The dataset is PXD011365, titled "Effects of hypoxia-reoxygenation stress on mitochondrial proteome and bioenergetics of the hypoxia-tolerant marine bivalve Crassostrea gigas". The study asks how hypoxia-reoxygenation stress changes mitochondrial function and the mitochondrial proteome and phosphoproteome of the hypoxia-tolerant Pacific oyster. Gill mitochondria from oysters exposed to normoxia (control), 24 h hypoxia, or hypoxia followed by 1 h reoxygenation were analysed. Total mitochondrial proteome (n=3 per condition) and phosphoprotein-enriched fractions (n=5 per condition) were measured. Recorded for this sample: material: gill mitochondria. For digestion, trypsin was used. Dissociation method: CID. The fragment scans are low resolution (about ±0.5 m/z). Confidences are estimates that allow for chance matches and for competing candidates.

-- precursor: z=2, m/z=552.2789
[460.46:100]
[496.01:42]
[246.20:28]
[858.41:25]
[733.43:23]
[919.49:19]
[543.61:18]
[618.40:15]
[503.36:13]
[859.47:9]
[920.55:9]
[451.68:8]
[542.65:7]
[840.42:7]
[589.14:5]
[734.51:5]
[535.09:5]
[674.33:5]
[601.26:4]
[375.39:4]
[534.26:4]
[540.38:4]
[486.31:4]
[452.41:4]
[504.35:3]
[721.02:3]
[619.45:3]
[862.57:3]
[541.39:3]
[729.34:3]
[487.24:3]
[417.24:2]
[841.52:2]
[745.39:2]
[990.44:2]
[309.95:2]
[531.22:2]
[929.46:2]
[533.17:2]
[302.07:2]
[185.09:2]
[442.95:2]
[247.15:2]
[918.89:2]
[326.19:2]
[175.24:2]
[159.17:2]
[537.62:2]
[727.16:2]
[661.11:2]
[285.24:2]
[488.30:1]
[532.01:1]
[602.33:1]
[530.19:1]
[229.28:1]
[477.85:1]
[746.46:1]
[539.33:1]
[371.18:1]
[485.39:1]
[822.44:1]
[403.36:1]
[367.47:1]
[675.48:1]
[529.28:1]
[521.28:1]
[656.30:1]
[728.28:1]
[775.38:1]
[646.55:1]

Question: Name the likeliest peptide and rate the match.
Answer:
#1 IAWDDKEAR (confidence 99%)

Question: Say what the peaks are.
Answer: 246.20 = y(2) +AR, 375.39 = y(3) +E, 503.36 = y(4) +K, 618.40 = y(5) +D, 309.95 = y(5)^2, 733.43 = y(6) +D, 919.49 = y(7) +W, 460.46 = y(7)^2, 990.44 = y(8) +A, 496.01 = y(8)^2, 185.09 = b(2) +IA, 729.34 = b(6), 858.41 = b(7) +E, 929.46 = b(8) +A, 840.42 = b(7)-18, 543.61 = parent-18^2, 504.35 = y(4) iso1, 619.45 = y(5) iso1, 734.51 = y(6) iso1, 859.47 = b(7) iso1, 920.55 = y(7) iso1

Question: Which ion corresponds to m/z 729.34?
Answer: The peak at m/z 729.34 comes from b(6), that is, the first 6 residues (IAWDDK), charge 1+.

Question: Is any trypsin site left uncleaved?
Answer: Missed sites: 1, after K6.

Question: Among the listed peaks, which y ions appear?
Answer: y2, y3, y4, y5, y6, y7 and y8.

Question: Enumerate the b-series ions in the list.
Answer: b2, b6, b7 and b8.